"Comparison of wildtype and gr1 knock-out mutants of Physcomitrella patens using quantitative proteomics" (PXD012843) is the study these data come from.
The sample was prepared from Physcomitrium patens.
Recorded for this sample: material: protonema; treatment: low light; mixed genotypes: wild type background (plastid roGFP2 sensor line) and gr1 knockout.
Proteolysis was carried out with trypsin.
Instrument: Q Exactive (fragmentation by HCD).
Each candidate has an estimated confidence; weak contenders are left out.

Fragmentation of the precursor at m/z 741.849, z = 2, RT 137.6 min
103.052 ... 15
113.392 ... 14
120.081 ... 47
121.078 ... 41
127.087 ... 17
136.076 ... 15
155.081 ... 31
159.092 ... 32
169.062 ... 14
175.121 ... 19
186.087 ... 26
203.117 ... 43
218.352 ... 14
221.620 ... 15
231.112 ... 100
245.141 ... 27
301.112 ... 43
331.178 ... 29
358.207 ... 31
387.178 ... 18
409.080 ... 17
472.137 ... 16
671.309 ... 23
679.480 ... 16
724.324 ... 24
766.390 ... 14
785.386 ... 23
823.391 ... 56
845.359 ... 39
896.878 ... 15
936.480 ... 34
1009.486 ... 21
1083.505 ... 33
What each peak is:
175.121,y1
724.324,y6
823.391,y7
936.480,y8
1083.505,y9
186.087,b2
301.112,b3
169.062,b2-NH3
120.081,immonium F
Likeliest peptide: GQDVM[+15.9949]IVDEFTGR, high
Modified residues: oxidation on M5
Elemental formula: C62H99N17O23S
Cleavages seen: 7 of 12
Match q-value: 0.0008
Measured neutral mass: 1481.683 Da